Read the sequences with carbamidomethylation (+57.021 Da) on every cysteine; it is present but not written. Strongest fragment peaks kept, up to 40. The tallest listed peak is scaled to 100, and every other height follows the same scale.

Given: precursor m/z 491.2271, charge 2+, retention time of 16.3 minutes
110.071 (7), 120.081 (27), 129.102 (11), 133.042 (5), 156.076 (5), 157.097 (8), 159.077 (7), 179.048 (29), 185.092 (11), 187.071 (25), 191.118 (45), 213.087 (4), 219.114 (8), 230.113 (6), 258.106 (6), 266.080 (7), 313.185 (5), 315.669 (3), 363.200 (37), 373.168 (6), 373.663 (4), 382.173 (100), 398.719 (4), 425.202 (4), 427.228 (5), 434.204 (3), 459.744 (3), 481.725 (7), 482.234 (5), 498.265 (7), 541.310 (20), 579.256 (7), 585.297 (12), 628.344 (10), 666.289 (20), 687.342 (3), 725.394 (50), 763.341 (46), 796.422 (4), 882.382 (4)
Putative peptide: AFPSKNASC, confident, 99%
Chemical formula: C41H64N12O14S; Theoretical neutral mass: 980.4386 Da; Intensity explained: 62%; Bonds covered: 5 of 8; Order not fixed by the main ion series: A1-F2, K5-A7
Interpreted peaks:
120.081,F immonium
133.042,C(cam) immonium
157.097,int. PS-28
159.077,int. AS
179.048,y1
185.092,int. PS
191.118,a2
219.114,b2
266.080,y2
313.185,int. PSK
373.168,y7-18^2
373.663,y7-17^2
382.173,y7^2
427.228,int. PSKN
498.265,int. PSKNA
579.256,y5
585.297,int. PSKNAS
666.289,y6
763.341,y7

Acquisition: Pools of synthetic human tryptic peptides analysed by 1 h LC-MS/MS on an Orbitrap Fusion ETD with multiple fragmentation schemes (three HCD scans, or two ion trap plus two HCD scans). The sample: run type: standard. The peptide ions were fragmented by HCD. Sample: chemically synthesised peptides.